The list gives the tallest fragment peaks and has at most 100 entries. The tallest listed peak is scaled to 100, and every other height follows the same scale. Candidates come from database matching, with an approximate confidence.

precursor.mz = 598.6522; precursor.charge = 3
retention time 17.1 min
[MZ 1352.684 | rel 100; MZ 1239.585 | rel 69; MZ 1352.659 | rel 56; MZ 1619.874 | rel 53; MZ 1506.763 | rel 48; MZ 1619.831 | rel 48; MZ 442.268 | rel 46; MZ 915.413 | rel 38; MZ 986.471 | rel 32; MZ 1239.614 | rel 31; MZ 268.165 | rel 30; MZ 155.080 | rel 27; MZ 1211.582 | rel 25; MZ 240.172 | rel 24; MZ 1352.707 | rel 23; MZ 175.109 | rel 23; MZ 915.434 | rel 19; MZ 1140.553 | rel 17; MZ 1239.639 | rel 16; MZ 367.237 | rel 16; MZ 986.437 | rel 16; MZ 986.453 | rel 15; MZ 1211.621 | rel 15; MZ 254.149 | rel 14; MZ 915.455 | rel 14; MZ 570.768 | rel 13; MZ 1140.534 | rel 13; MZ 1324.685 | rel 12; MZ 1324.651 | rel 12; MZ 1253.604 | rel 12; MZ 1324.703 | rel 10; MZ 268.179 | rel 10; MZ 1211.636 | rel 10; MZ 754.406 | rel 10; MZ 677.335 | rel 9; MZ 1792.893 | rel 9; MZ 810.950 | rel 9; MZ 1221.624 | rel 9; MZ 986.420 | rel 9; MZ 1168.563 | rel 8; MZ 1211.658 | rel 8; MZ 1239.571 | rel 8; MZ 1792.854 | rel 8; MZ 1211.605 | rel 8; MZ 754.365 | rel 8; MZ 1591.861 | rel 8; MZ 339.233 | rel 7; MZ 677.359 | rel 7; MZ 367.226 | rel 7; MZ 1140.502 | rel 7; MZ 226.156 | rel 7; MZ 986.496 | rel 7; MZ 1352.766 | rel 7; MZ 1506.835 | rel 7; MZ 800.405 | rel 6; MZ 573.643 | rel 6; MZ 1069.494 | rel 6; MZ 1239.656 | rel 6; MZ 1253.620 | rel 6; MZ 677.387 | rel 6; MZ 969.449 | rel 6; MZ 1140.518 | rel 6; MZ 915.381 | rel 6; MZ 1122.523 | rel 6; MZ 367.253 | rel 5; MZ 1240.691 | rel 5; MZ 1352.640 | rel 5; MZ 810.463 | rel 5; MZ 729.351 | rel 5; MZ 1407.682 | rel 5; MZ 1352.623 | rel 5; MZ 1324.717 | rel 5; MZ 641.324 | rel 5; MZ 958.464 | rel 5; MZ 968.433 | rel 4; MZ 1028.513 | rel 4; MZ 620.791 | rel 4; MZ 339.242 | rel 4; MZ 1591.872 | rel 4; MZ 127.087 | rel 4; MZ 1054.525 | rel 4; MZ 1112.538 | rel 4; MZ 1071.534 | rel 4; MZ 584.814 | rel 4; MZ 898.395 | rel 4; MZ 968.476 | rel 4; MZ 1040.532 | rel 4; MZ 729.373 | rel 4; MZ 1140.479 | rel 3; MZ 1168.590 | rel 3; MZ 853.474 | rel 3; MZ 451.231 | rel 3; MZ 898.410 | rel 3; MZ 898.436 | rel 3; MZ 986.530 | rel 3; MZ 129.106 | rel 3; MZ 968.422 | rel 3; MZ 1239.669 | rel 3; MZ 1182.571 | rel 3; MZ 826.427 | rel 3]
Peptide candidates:
- RKEGEEADAPGVIPGIVG (secure)
PTMs: none | Matched intensity: 42% | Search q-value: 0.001 | Source protein: CD99 antigen (CD99, P14209) | Location: 115-132 | Taxon: Homo sapiens | Observed mass: 1792.935 Da | Stretches of unproven order: R1-E6, P10-G11, P14-G15, V17-G18
Identified fragments: y2 = 175.109, y5 = 442.268, b6 = 729.351, b7 = 800.405, b8 = 915.413, b9 = 986.453, b11 = 1140.534, b11 2+ = 570.768, b12 = 1239.585, b13 = 1352.684, b15 = 1506.763, b16 = 1619.831, b2-NH3 = 268.179, b8-NH3 = 898.395, b9-H2O = 968.433, b11-H2O = 1122.523, a9 = 958.464, a11 = 1112.538, a12 = 1211.605, a13 = 1324.685, int(PGV) = 254.149, int(IPG) = 268.165, int(PGVI) = 367.237

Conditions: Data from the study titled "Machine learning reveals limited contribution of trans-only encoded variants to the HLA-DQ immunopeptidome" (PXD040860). The sample was obtained from Homo sapiens. Recorded for this sample: run type: fraction series; strain: IHW09090; material: HLA-homozygous B lymphoblastoid cells; medium: RPMI with 15% fetal bovine serum and sodium pyruvate; extract: HLA-DQ-bound peptides (SPVL3 antibody affinity eluate); fraction: RP-HPLC fraction 21. No protease was added before measurement. Measurements were performed with TripleTOF 5600 as the instrument.